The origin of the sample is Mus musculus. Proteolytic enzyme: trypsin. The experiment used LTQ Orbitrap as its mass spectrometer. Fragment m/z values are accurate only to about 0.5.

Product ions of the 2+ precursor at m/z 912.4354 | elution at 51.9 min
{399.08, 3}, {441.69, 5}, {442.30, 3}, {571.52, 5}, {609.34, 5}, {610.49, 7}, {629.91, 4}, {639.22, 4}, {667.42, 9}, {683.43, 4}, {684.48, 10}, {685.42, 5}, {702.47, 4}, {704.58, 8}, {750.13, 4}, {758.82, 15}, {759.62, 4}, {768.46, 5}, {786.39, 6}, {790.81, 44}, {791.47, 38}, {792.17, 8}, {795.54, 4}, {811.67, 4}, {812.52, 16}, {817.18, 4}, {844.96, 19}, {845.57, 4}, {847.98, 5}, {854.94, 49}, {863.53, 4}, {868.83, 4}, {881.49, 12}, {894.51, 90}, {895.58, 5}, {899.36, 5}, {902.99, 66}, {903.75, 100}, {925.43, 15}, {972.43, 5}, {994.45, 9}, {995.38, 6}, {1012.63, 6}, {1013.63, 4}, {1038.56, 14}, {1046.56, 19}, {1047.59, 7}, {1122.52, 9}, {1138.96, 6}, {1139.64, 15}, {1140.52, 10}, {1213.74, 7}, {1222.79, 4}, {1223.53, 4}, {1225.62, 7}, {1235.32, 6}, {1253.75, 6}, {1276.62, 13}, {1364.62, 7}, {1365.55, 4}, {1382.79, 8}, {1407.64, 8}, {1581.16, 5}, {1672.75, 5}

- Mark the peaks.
  442.30 -> y(3) +C(+57.02)EK(+6.02) | 684.48 -> y(5) +LE | 925.43 -> y(7) +LQ | 1038.56 -> y(8) +L | 1139.64 -> y(9) +T | 1276.62 -> y(10) +H | 1407.64 -> y(11) +M | 704.58 -> y(11)++ | 847.98 -> y(14)++ +ASE | 786.39 -> b(7) | 899.36 -> b(8) +L | 1012.63 -> b(9) +L | 1253.75 -> b(11) +QL | 1382.79 -> b(12) +E | 399.08 -> b(4)-H2O | 881.49 -> b(8)-H2O | 994.45 -> b(9)-H2O | 1122.52 -> b(10)-H2O | 1364.62 -> b(12)-H2O | 1225.62 -> a(11) | 667.42 -> y(5)-NH3 or b(6)-H2O | 812.52 -> y(6) or y(13)++ | 903.75 -> precursor-H2O++ | 685.42 -> y(5) M+1 | 995.38 -> b(9)-H2O M+1 | 1013.63 -> b(9) M+1

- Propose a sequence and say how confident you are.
  1. EASEMHTLLQLEC(+57.02)EK(+6.02) - confident

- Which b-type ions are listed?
  b7, b8, b9, b11 and b12.